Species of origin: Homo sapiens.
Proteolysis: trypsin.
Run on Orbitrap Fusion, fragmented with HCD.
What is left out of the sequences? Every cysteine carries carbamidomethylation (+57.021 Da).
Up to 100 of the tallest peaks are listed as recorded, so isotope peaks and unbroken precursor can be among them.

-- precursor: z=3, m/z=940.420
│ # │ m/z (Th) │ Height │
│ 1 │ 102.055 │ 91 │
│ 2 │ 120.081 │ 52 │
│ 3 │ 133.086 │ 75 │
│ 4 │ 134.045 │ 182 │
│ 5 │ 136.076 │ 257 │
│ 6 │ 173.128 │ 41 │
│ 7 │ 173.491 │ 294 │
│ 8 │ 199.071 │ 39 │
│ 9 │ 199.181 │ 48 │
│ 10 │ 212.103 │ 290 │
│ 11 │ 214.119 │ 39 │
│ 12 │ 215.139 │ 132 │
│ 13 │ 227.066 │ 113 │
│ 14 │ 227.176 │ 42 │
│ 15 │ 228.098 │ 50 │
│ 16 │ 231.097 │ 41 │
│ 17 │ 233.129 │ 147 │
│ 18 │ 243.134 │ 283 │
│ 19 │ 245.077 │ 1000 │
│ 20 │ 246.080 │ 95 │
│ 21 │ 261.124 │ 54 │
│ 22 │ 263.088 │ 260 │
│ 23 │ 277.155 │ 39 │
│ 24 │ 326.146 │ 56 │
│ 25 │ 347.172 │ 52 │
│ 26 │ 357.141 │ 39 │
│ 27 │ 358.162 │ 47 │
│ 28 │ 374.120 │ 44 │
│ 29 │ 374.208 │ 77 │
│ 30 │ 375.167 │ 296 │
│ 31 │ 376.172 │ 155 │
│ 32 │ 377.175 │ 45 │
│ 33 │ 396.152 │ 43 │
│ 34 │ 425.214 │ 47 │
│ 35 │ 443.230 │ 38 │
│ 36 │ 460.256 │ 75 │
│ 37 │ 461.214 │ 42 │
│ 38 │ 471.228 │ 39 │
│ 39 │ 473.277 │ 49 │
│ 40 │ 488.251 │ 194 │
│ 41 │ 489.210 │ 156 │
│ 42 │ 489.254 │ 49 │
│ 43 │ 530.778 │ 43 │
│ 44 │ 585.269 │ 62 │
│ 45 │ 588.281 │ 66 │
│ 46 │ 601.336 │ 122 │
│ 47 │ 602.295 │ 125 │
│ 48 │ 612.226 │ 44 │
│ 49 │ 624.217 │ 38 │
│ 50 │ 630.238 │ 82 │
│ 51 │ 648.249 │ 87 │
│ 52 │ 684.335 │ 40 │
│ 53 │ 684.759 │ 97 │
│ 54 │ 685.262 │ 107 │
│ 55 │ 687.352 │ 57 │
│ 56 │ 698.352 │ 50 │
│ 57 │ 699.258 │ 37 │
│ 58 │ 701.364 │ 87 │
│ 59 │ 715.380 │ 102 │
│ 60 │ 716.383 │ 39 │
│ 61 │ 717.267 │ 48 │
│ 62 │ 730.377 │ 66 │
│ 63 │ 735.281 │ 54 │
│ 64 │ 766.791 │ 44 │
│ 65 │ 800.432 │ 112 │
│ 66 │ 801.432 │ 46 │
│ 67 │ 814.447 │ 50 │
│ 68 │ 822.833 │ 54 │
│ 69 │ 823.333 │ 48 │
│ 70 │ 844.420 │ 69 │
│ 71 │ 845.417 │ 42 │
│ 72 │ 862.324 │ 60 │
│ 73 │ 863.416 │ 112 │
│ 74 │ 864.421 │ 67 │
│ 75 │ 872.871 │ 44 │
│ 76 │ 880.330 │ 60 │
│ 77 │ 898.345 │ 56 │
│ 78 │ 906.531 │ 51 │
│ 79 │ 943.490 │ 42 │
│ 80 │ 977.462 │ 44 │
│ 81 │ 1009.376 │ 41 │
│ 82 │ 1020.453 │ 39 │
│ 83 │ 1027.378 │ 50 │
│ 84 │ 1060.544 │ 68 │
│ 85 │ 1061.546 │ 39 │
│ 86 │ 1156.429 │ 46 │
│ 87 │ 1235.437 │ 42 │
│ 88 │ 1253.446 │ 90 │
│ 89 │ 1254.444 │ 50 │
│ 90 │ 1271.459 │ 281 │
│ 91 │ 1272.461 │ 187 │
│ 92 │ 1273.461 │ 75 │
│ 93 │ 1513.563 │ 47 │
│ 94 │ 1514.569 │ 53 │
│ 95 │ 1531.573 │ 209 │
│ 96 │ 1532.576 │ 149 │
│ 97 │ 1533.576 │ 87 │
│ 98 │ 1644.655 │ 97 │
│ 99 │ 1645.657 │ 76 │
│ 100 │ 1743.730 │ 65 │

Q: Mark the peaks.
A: imm(E) = 102.055, y1 = 134.045, imm(Y) = 136.076, b3-H2O = 228.098, y2-H2O = 245.077, y2-H2O 13C = 246.080, y2 = 263.088, int(NPN) = 326.146, b4-H2O = 357.141, y3-H2O = 358.162, int(EED) = 374.120, int(PYL) = 374.208, int(PNY) = 375.167, int(PNY) 13C = 376.172, int(PNY) 13C2 = 377.175, int(VNPN) = 425.214, int(PYLV) = 473.277, int(PNYL) = 488.251, int(NPNY) = 489.210, int(PNYL) 13C = 489.254, int(PNYLL) = 601.336, b7-H2O = 630.238, b7 = 648.249, b8-H2O = 717.267, int(PNYLLE) = 730.377, b8 = 735.281, y7 = 863.416, y7 13C = 864.421, b9-H2O = 880.330, b9 = 898.345, y8 = 977.462, b10-H2O = 1009.376, b10 = 1027.378, b11 = 1156.429, b12-H2O = 1253.446, b12-H2O 13C = 1254.444, b12 = 1271.459, b12 13C = 1272.461, b12 13C2 = 1273.461, b14-H2O = 1513.563, b14-H2O 13C = 1514.569, b14 = 1531.573, b14 13C = 1532.576, b14 13C2 = 1533.576, b15 = 1644.655, b15 13C = 1645.657, b16 = 1743.730

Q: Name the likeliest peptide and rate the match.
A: GSTEGSESYEEDPYLVVNPNYLLED
P(correct): 0.99
Also possible: n/a